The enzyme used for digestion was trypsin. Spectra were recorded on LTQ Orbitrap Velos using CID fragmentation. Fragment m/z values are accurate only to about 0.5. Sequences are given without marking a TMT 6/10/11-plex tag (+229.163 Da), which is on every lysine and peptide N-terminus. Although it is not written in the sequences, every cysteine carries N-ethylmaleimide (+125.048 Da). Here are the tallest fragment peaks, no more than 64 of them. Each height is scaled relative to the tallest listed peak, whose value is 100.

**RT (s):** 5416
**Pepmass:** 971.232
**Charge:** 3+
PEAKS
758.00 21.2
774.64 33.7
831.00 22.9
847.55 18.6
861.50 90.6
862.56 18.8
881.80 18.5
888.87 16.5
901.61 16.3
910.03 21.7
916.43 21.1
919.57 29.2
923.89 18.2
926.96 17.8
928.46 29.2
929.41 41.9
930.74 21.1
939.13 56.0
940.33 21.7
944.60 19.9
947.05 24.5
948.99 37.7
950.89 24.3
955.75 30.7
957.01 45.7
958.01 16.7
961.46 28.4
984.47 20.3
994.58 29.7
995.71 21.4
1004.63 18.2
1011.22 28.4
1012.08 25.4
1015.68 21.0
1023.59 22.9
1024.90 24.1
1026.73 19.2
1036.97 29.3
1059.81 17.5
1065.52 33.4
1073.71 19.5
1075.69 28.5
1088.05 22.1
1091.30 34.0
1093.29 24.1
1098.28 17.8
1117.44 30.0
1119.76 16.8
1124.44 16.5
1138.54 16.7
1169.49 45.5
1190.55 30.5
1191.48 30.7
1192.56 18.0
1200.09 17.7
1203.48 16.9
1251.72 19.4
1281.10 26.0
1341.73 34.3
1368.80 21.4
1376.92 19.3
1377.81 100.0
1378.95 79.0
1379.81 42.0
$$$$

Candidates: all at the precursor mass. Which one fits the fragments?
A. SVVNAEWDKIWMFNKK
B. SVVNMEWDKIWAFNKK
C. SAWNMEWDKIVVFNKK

Answer B: SVVNMEWDKIWAFNKK.

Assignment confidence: secure
What each peak is: 774.64: b9++; 831.00: b10++; 847.55: y3; 861.50: y8++; 923.89: b11++; 994.58: y4; 995.71: y4 13C; 1065.52: y5; 1190.55: b8; 1251.72: y6